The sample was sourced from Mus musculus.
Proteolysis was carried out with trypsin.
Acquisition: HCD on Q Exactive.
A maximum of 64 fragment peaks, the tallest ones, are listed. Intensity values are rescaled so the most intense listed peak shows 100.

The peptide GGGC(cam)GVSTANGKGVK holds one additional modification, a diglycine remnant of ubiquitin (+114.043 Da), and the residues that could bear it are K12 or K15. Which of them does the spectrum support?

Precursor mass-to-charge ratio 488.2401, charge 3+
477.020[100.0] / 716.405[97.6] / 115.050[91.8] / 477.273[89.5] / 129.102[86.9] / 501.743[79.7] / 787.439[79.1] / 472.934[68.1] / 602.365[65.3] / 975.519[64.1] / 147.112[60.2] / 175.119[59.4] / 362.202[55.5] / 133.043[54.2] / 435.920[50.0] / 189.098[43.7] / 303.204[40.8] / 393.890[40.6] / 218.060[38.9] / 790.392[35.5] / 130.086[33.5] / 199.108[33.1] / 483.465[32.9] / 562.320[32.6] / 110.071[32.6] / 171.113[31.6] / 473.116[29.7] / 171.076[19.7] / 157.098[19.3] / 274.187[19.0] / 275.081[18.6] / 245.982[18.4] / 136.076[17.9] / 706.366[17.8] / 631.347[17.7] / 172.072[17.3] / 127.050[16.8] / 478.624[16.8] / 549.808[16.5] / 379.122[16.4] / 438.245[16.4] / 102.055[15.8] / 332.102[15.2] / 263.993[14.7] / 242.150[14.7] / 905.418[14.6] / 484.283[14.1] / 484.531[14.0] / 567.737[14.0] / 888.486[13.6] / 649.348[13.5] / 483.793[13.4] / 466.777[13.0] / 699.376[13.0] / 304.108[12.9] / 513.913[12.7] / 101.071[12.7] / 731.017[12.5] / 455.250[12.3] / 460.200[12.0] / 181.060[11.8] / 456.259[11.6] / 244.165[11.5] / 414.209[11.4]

The residue carrying it is K12: GGGC(cam)GVSTANGK(gg)GVK. Evidence: y_1 at 147.112 and y_3 at 303.204. Fits K12. Does not fit K15.

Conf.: 0.99
Assignments: y_6 = 716.405; b_2 = 115.050; y_1-H2O = 129.102; y_7 = 787.439; y_5 = 602.365; y_9 = 975.519; y_1 = 147.112; imm C(cam) = 133.043; y_3 = 303.204; y_1-NH3 = 130.086; int GGC(cam) = 275.081; b_3 = 172.072; b_4 = 332.102; y_8 = 888.486; y_6-NH3 = 699.376; a_4 = 304.108; int GK(gg)GV = 456.259; int NGK(gg) = 414.209